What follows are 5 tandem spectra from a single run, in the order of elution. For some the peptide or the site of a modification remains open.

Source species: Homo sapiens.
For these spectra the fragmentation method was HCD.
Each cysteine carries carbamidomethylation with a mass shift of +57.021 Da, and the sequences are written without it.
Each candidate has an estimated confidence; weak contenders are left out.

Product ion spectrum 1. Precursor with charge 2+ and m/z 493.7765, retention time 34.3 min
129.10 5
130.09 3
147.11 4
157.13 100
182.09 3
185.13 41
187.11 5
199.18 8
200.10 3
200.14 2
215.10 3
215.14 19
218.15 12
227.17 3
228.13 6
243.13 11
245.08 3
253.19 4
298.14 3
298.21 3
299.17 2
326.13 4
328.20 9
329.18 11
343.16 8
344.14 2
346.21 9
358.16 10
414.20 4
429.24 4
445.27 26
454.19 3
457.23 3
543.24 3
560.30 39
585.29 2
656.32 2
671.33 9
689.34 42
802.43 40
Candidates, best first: {"ALLEDVQAK": "firm, 99%"}
Molecular formula: C43H75N11O15
Explained intensity: 94%
Source protein: Serpin B4 (SERPINB4, P48594)
Organism: Homo sapiens
Order taken from the database: A1-L2
Fragment annotation:
157.13	a2
689.34	y6
185.13	b2
802.43	y7
560.30	y5
445.27	y4
215.14	int LE-CO
218.15	y2
329.18	y3-NH3
243.13	int LE
358.16	int LED
671.33	y6-H2O
328.20	y3-H2O
346.21	y3
199.18	int LL-CO
343.16	int DVQ
228.13	int VQ
129.10	y1-H2O
187.11	int DV-CO
147.11	y1
414.20	int DVQA
215.10	int DV
245.08	int ED
457.23	int LEDV
200.10	int QA
298.21	b3
130.09	y1-NH3
227.17	int LL
299.17	int VQA
200.14	y2-H2O

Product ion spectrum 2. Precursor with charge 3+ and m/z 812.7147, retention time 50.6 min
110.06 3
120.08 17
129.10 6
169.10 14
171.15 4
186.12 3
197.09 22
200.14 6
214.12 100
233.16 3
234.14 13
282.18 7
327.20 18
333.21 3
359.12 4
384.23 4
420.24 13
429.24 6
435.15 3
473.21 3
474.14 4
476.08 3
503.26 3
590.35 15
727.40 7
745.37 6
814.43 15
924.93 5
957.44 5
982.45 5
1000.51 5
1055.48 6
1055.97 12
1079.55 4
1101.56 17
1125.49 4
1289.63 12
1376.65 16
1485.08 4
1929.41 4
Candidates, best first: {"VNIFN[Deamidated]GDADLSGMTWSHGLSVSK": "firm, 99%"}
Molecular formula: C106H162N28O36S
Explained intensity: 74%
Source protein: Serpin B4 (SERPINB4, P48594)
Organism: Homo sapiens
Order taken from the database: V1-N2, F4-D9, G12-M13, G18-L19, S22-K23
Fragment annotation:
214.12	b2
197.09	b2-NH3
327.20	b3
120.08	Imm-F
1101.56	y10
1376.65	y13
590.35	y6
814.43	y8
420.24	y4
234.14	y2
1289.63	y12
727.40	y7
745.37	y14++
129.10	y1-H2O
1055.48	y20++
1000.51	y9
359.12	int N[Deamidated]GDA
333.21	y3
435.15	int FN[Deamidated]GD
186.12	a2

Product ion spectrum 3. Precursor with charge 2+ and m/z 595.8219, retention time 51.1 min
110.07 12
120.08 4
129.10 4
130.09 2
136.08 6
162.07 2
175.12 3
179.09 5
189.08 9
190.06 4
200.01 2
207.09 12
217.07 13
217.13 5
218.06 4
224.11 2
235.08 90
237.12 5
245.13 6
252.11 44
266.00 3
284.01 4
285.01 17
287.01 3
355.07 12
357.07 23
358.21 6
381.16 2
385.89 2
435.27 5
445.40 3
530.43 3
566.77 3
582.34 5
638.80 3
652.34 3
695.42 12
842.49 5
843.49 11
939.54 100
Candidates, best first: {"NHPFLFFIR": "firm, 99%"}
Molecular formula: C60H83N15O11
Explained intensity: 66%
Order taken from the database: N1-H2, F7-I8
Fragment annotation:
939.54	y7
235.08	b2-NH3
252.11	b2
695.42	y5
110.07	Imm-H
245.13	int PF
358.21	int PFL
217.13	int PF-CO
842.49	y6
435.27	y3
582.34	y4
120.08	Imm-F
175.12	y1
652.34	int PFLFF
224.11	a2

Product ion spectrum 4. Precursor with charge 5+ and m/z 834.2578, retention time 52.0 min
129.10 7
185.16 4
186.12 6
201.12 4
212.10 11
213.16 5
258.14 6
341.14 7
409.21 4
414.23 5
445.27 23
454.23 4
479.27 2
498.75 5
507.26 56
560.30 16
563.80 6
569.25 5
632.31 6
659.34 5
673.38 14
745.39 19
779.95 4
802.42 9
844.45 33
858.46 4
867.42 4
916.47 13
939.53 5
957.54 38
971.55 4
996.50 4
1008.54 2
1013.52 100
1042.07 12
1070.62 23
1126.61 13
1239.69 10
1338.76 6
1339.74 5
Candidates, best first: {"HFASLEDVQAKVLEIPYKGKDLSM[Oxidation]IVLLPNEIDGLQK": "good, 90%"}
Molecular formula: C189H308N46O57S
Explained intensity: 67%
Source protein: Serpin B3 (SERPINB3, P29508)
Organism: Homo sapiens
Order taken from the database: H1-I25, G34-K37
Fragment annotation:
1013.52	y9
507.26	y9++
445.27	y4
560.30	y5
673.38	y6
1126.61	y10
916.47	y8
212.10	int PN
1239.69	y11
802.42	y7
129.10	y1-H2O
341.14	int PNE
186.12	int KG
1338.76	y12
563.80	y10++
258.14	y2-NH3
569.25	int PNEID
414.23	int GKDL
498.75	y9-NH3++
213.16	int VL
454.23	int LPNE
996.50	y9-NH3
201.12	int SL
185.16	int VL-CO

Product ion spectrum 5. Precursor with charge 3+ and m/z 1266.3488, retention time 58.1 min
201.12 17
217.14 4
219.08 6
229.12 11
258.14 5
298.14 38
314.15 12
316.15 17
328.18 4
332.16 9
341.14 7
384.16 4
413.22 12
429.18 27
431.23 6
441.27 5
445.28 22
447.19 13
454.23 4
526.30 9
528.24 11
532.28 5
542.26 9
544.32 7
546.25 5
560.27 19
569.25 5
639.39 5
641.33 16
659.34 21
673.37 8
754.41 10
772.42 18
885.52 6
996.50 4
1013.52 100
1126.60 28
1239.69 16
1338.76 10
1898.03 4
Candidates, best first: {"SLEDVQ[Deamidated]AKVLEIPYKGKDLSMIVLLPNEIDGLQK": "tentative, 45%", "SLEDVQAKVLEIPYKGKDLSMIVLLPNEIDGLQK picked at isotope +1": "speculative, 10%", "something unlisted": "tentative, 45%"}
Fragment annotation for the first candidate:
1013.52	y9
298.14	int DLS-H2O
1126.60	y10
445.28	y4
201.12	b2
316.15	int DLS
1239.69	y11
447.19	int DLSM
314.15	int LSM-H2O
1338.76	y12
332.16	int LSM
341.14	int PNE
431.23	int SMIV
258.14	y2-NH3
569.25	int PNEID
454.23	int LPNE
996.50	y9-NH3
1898.03	y17